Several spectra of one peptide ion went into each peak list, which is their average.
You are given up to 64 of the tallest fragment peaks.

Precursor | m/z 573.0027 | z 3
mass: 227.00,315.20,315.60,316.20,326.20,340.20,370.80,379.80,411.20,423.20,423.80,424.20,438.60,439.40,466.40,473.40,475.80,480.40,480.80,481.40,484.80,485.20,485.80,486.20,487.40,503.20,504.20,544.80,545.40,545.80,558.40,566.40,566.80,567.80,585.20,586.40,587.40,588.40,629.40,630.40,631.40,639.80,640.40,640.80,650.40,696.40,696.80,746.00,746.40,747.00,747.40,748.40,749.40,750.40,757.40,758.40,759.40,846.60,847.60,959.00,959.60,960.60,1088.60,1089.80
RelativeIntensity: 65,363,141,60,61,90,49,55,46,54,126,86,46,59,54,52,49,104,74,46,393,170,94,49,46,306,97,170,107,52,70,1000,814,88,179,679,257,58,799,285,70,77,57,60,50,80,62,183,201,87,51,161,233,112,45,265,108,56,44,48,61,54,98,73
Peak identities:
629.40: y6
315.20: y6²⁺
758.40: y7
379.80: y7²⁺
484.80: y9²⁺
566.40: y10²⁺
639.80: y11²⁺
696.40: y12²⁺
746.40: y13²⁺
326.20: b3
439.40: b4
586.40: b5
749.40: b6
846.60: b7
423.80: b7²⁺
959.60: b8
480.40: b8²⁺
1088.60: b9
544.80: b9²⁺
757.40: b13²⁺
475.80: y9-H2O²⁺
748.40: b13-H2O²⁺
587.40: b5 iso1
630.40: y6 iso1
750.40: b6 iso1
759.40: y7 iso1
Peptide candidates:
1. ILVLFYPLEPSQIGK [0.99]
Modified residues: none | Molecular formula: C84H133N17O21 | Theoretical neutral mass: 1715.9862 Da | Matched intensity: 61% | Bond coverage: 9 of 14

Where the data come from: Derived from Danio rerio. Precursors were fragmented using CID. The fragment scans are low resolution (about ±0.5 m/z).